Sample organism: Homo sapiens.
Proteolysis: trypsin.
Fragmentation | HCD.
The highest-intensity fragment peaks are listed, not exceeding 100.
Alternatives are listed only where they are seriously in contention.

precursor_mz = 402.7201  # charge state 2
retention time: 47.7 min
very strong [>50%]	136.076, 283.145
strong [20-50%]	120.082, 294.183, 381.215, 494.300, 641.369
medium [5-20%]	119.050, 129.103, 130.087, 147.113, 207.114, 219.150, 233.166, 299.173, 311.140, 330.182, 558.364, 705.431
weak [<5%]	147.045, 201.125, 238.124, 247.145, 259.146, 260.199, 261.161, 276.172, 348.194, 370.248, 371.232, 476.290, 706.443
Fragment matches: y_1 +K at 147.113, y_2 +F at 294.183, y_3 +S at 381.215, y_4 +I at 494.300, y_5 +F at 641.369, b_2 +YF at 311.140, y_1-H2O at 129.103, y_1-NH3 at 130.087, y_2-H2O at 276.172, y_4-H2O at 476.290, a_2 at 283.145, internal IS at 201.125, internal FI-CO at 233.166, internal FI at 261.161, internal FIS-H2O at 330.182, internal FIS at 348.194, F immonium at 120.082, Y immonium at 136.076
Candidates, best first:
1. YFISFK | firm
Modified residues: none
Calculated monoisotopic mass: 803.4218 Da
Precursor error: +4.8 ppm
Cleavages seen: 5 of 5
Protein: Gamma-tubulin complex component 5 (TUBGCP5, Q96RT8)
Protein's organism: Homo sapiens
Order not shown by the fragments: none